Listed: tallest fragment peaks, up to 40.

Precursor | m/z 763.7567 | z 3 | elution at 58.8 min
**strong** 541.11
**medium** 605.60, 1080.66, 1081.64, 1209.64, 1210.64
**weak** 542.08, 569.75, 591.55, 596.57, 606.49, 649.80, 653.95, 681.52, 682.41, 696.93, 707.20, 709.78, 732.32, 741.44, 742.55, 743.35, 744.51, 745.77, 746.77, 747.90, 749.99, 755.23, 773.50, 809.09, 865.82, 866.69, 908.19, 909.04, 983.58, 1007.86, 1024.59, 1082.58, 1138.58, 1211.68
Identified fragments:
541.11,y(10)(2+)
605.60,b(15)(2+)
653.95,b(16)(2+)
773.50,y(7)
983.58,y(9)
1080.66,y(10)
1081.64,y(10) M+1
1209.64,b(15)
1210.64,b(15) M+1
Suggested sequence: AKEAPASGAAGGAGIPPIPPVDFAK
Confidence: toss-up, 60%
Close rivals: something else - toss-up, 40%
Observed mass: 2288.248 Da

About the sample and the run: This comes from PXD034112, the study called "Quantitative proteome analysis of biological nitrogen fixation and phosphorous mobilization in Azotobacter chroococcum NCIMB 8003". Sample conditions: organism: Azotobacter chroococcum; strain: NCIMB 8003; material: cells. Proteolytic enzyme: trypsin. These are CID spectra acquired on Orbitrap Fusion. Fragment m/z values are accurate only to about 0.5.